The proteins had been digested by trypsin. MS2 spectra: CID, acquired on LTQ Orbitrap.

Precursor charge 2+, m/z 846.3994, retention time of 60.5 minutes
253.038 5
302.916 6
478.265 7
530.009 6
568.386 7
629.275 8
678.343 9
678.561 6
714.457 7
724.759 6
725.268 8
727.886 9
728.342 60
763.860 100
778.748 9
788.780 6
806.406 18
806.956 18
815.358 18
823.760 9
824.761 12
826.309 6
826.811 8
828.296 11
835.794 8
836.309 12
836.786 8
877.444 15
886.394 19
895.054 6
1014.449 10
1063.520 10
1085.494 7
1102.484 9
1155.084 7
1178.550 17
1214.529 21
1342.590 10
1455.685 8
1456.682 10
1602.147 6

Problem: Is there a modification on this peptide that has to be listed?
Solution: Negative.

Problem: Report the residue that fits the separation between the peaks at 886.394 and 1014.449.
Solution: The match is glutamine (Q): gap 128.055, residue mass 128.059.

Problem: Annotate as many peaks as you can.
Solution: y4 = 478.265, y6 = 678.343, y7 = 806.406, y8 = 877.444, y9 = 1063.520, y10 = 1178.550, b6 = 629.275, b7 = 815.358, b8 = 886.394, b9 = 1014.449, b10 = 1085.494, b11 = 1214.529, b12 = 1342.590, b13 = 1455.685, b13 iso1 = 1456.682

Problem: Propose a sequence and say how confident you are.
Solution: EDGLVDWAQAEQLAF, 99%

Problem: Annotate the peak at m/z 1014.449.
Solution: Peak at m/z 1014.449, assigned b9: the first 9 residues (EDGLVDWAQ), charge 1+.

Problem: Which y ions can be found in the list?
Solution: y4, y6, y7, y8, y9 and y10.

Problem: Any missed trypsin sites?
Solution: The peptide contains none.

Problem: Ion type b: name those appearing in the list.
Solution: b6, b7, b8, b9, b10, b11, b12 and b13.